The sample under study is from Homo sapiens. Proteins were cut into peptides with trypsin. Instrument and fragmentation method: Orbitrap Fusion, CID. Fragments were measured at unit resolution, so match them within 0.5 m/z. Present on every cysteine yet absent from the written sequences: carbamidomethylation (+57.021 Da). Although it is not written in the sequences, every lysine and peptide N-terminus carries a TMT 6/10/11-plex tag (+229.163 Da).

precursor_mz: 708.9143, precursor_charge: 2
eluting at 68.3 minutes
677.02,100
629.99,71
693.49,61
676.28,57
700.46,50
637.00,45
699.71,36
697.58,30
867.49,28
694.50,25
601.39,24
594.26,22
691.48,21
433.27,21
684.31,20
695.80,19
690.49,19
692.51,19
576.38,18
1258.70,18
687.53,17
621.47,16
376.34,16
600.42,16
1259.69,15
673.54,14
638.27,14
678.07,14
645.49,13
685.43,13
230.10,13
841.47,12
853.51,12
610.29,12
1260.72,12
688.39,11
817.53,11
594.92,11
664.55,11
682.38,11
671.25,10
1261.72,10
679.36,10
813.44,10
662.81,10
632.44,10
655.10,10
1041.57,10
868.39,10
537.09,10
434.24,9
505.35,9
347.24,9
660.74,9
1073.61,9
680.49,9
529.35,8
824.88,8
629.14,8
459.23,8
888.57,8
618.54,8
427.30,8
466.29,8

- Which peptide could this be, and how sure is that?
  NNAALQAEK - secure, 99%

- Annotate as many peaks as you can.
  parent-H2O++ at 699.71, y_3+ at 576.38, y_4-NH3+ at 687.53, y_1+ at 376.34, b_4+ at 600.42, b_6+ at 841.47, y_5+ at 817.53, b_8+ at 1041.57, y_2+ at 505.35, y_8+ at 1073.61, b_3+ at 529.35, y_6+ at 888.57

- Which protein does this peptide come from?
  Protein Daple (CCDC88C, Q9P219), residues 1065 to 1073.

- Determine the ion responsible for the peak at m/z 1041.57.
  The m/z 1041.57 peak is b_8+, meaning the first 8 residues (NNAALQAE), charge 1+.

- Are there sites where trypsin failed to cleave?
  None were missed.

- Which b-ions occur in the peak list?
  b3, b4, b6 and b8.